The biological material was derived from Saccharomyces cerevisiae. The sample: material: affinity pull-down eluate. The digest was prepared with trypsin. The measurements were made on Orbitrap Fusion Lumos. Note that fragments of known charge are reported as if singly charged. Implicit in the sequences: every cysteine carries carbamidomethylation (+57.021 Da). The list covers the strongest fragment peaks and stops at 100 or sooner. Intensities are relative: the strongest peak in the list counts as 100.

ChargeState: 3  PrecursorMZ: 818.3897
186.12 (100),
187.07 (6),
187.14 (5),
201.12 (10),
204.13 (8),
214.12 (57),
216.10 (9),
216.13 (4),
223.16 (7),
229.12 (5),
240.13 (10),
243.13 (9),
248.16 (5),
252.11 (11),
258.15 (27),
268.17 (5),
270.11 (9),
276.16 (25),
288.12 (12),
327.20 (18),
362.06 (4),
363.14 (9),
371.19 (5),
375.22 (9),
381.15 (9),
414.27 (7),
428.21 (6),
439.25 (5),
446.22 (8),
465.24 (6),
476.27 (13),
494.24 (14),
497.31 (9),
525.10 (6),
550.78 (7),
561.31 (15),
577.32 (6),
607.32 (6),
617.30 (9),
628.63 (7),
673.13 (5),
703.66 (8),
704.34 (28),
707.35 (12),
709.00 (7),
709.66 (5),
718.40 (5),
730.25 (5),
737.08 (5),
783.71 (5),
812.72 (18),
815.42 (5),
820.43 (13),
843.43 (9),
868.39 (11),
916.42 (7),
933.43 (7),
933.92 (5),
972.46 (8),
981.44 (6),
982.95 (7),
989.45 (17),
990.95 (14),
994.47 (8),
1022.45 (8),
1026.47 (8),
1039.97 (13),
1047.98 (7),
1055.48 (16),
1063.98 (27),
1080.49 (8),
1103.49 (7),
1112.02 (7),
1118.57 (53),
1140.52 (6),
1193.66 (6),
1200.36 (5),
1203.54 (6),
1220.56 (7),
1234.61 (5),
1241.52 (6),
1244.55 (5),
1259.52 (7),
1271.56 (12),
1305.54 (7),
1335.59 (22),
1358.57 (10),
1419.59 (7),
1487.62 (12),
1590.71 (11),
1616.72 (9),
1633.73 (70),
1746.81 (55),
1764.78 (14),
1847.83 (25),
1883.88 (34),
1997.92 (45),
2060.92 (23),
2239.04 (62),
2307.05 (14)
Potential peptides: {"NVLENHINNGDDERDIETVEK": 0.99}
Elemental formula: C100H161N31O41; Intensity explained: 63%; Bond coverage: 13 of 20; Protein match: Superkiller protein 3 (SKI3, P17883); Position in protein: 1097-1117; Species: Saccharomyces cerevisiae; Neutral mass: 2452.147 Da
Matched peaks: 276.16 -> y2; 375.22 -> y3; 476.27 -> y4; 718.40 -> y6; 1118.57 -> y9; 617.30 -> y10++; 1633.73 -> y14; 1746.81 -> y15; 1883.88 -> y16; 1997.92 -> y17; 1063.98 -> y18++; 709.66 -> y18+++; 214.12 -> b2; 327.20 -> b3; 707.35 -> b6; 820.43 -> b7; 1220.56 -> b11; 1335.59 -> b12; 868.39 -> b15++; 989.45 -> b17++; 1039.97 -> b18++; 2307.05 -> b20; 258.15 -> y2-H2O; 815.42 -> y7-H2O; 550.78 -> y9-H2O++; 1616.72 -> y14-NH3; 933.43 -> y16-H2O++; 933.92 -> y16-NH3++; 990.95 -> y17-NH3++; 1055.48 -> y18-NH3++; 1112.02 -> y19-NH3++; 1203.54 -> b11-NH3; 916.42 -> b16-NH3++; 2060.92 -> b18-H2O; 1080.49 -> b19-H2O++; 186.12 -> a2; 812.72 -> precursor-NH3+++; 201.12 -> internal TV; 229.12 -> internal DI; 243.13 -> internal LE; 252.11 -> internal NH; 363.14 -> internal ENH-H2O; 381.15 -> internal ENH; 494.24 -> internal LENH